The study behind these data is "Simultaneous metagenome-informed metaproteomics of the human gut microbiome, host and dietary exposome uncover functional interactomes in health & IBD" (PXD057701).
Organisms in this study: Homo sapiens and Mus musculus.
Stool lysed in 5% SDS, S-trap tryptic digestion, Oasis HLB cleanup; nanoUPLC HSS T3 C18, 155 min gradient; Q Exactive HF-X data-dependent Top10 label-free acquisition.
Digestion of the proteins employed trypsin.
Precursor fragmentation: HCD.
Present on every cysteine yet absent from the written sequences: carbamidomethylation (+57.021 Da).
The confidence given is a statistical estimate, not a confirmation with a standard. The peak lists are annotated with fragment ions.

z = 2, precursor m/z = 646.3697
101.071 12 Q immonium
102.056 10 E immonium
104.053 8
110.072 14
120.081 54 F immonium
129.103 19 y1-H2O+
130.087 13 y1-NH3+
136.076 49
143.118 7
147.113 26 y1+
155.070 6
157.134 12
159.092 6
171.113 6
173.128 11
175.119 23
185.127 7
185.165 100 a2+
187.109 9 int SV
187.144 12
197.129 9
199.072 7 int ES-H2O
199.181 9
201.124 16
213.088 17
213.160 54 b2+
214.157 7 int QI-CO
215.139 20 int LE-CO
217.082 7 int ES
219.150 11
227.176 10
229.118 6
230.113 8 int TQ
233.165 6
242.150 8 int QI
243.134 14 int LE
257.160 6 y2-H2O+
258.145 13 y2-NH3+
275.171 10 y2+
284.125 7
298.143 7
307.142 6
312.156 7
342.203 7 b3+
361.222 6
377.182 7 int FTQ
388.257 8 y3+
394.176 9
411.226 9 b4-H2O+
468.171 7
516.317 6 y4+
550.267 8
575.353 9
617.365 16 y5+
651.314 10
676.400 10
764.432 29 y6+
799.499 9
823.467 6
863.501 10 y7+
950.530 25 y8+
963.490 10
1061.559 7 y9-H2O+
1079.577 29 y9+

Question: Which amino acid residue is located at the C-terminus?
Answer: Lysine, K.

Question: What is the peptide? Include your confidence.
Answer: VLESVFTQIQK, 0.99

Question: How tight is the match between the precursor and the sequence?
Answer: Computed m/z 646.3665, giving +5.0 ppm error.